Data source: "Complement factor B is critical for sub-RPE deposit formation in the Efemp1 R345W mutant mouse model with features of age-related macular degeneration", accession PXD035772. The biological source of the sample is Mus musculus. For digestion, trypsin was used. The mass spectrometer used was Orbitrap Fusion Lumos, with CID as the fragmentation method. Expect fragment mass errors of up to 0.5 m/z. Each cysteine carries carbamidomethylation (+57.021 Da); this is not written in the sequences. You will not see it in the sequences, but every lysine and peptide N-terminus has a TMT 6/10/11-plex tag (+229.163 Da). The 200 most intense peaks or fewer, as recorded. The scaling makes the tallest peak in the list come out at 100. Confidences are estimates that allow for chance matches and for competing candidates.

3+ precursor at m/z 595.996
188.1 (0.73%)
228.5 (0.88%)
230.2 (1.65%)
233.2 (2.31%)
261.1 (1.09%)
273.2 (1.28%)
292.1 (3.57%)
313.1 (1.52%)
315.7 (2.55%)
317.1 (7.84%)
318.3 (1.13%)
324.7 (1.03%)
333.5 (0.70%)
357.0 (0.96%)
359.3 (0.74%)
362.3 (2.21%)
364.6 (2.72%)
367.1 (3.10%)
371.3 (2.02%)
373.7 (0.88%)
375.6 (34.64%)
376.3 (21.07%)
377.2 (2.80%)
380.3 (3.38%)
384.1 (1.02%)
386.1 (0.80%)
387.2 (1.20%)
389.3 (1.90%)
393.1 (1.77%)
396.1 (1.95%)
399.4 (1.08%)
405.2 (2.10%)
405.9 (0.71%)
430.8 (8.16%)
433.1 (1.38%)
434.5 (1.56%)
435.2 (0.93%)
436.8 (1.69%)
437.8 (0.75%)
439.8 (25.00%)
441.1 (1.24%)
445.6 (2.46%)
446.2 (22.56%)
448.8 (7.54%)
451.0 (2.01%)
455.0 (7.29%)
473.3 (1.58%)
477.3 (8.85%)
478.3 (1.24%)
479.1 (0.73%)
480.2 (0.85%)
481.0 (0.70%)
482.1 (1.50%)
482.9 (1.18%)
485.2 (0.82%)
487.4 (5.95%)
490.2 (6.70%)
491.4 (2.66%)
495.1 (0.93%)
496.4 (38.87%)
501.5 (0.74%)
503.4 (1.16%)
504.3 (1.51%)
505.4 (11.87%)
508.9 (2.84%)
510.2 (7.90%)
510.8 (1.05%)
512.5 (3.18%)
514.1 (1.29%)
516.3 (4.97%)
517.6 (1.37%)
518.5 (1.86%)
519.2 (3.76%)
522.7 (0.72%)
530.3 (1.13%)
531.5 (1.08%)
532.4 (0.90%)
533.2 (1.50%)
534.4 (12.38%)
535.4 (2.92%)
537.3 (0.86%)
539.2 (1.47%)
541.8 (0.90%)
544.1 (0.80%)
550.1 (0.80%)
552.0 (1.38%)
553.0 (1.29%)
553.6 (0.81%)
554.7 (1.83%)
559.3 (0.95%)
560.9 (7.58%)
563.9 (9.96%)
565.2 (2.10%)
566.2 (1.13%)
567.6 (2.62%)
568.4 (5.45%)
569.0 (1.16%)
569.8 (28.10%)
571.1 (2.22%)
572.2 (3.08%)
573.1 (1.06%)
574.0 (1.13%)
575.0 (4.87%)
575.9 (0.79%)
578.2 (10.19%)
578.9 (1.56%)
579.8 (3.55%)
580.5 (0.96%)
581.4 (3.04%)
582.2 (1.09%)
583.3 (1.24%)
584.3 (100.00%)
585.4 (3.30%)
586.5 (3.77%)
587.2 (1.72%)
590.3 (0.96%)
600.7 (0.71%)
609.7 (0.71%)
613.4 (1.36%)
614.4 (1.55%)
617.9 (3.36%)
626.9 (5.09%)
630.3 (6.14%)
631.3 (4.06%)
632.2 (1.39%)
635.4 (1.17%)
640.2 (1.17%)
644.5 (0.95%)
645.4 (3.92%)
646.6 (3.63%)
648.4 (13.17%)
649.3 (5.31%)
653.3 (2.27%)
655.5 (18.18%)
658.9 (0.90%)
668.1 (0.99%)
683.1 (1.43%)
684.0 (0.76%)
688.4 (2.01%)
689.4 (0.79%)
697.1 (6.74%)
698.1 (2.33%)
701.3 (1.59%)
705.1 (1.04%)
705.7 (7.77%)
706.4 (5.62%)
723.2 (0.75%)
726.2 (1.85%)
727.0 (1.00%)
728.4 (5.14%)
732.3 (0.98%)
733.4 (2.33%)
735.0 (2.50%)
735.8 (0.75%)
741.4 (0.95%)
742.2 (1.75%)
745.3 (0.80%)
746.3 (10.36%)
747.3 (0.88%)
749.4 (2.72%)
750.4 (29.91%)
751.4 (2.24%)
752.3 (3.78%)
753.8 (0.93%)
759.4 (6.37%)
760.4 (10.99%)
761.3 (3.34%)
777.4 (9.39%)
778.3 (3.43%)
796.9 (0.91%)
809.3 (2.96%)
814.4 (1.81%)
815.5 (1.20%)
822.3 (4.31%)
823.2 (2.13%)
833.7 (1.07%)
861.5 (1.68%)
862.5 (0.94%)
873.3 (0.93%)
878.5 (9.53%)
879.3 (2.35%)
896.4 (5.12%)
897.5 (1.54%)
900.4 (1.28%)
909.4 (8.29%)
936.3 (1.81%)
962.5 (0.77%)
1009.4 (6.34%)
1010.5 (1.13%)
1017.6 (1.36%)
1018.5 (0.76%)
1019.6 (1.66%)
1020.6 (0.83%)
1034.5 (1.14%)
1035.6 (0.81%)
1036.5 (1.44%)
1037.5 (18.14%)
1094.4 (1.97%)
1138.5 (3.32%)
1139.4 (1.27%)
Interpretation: SPPGPSGSLENGTK, probability 0.99
PTMs: only the fixed ones
Chemical formula: C71[13C]8H130N18[15N]2O26
Calculated monoisotopic mass: 1784.9674 Da
Protein's organism: Mus musculus
Measured neutral mass: 1784.966 Da
Order not shown by the fragments: P2-G4, P5-S6
Peak identities:
* 376.3 = y1
* 477.3 = y2
* 534.4 = y3
* 648.4 = y4
* 777.4 = y5
* 446.2 = y6²⁺
* 317.1 = b1
* 568.4 = b4
* 752.3 = b6
* 405.2 = b7²⁺
* 896.4 = b8
* 448.8 = b8²⁺
* 1009.4 = b9
* 505.4 = b9²⁺
* 1138.5 = b10
* 569.8 = b10²⁺
* 655.5 = b12²⁺
* 516.3 = y3-H2O
* 759.4 = y5-H2O
* 760.4 = y5-NH3
* 878.5 = b8-H2O
* 439.8 = b8-H2O²⁺
* 496.4 = b9-H2O²⁺
* 377.2 = y1 iso1
* 478.3 = y2 iso1
* 535.4 = y3 iso1
* 649.3 = y4 iso1
* 761.3 = y5-NH3 iso1
* 778.3 = y5 iso1
* 879.3 = b8-H2O iso1
* 897.5 = b8 iso1
* 1010.5 = b9 iso1
* 1139.4 = b10 iso1